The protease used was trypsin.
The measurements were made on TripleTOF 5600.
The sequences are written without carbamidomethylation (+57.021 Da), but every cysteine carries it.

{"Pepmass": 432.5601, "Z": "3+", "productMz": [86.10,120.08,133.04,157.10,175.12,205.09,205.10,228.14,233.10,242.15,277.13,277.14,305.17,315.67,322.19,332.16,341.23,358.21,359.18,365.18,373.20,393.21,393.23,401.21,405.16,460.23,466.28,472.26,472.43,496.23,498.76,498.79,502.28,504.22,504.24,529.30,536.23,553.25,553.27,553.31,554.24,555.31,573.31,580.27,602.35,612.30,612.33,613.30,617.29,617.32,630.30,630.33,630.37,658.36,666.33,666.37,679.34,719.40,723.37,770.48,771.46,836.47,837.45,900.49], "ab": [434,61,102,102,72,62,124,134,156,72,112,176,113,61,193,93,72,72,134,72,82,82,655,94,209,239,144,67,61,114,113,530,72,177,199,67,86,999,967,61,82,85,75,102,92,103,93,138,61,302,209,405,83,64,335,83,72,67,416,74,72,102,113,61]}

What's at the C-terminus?
That is arginine (R).

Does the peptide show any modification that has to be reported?
Negative.

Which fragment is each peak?
86.10: imm. L/I, 120.08: imm. F, 133.04: imm. C(cam), 175.12: y(1), 205.10: a(2), 228.14: internal VQ, 233.10: b(2), 277.13: y(4)^2+, 305.17: y(2)-NH3, 322.19: y(2), 332.16: b(3), 359.18: internal MVQ, 393.23: y(3), 460.23: b(4), 536.23: y(4)-NH3, 553.25: y(4), 555.31: b(5)-H2O, 573.31: b(5), 612.33: b(6)-H2O, 613.30: b(6)-NH3, 630.33: b(6), 666.33: y(5), 723.37: y(6), 836.47: y(7)

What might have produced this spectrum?
TMVQLGICAFR
Posterior probability: 99%
Other candidates: none